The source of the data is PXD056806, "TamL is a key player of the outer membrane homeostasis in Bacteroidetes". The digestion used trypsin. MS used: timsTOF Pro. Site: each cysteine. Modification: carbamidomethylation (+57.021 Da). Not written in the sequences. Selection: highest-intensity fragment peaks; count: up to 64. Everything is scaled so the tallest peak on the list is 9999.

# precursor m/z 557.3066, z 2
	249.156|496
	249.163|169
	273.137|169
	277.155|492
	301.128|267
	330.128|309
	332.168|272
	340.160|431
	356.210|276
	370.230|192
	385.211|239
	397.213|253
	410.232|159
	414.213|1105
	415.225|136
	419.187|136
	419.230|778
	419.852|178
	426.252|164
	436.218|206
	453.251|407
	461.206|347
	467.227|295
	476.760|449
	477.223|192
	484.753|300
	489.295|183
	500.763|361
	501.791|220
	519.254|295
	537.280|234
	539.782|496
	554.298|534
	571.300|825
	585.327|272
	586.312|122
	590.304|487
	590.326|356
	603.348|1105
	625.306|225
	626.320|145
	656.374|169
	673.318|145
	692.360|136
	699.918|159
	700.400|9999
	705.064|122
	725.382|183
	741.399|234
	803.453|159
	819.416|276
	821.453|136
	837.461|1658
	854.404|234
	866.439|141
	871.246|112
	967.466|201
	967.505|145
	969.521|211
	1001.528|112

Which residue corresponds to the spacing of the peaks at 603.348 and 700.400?
The spacing comes out at 97.052. That corresponds to proline (P), residue mass 97.053.

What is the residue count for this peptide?
It contains 9 residues.

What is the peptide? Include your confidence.
IYHPNQLTK
Conf.: firm, 99%

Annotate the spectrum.
y4+ = 489.30, y5+ = 603.35, y6+ = 700.40, y7+ = 837.46, y7++ = 419.23, y8++ = 500.76, b2+ = 277.16, b3+ = 414.21, b5+ = 625.31, b7+ = 866.44, b8+ = 967.51, y5-H2O+ = 585.33, y5-NH3+ = 586.31, y7-H2O++ = 410.23, a2+ = 249.16, int. YH-CO = 273.14, int. YH = 301.13, int. PNQ = 340.16, int. HPNQ = 477.22

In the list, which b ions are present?
b2, b3, b5, b7 and b8.

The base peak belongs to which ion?
m/z 700.400, ion y6+, the last 6 residues (PNQLTK), charge 1+.

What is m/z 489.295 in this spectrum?
The identity of the m/z 489.295 peak is y4+: the last 4 residues (QLTK), charge 1+.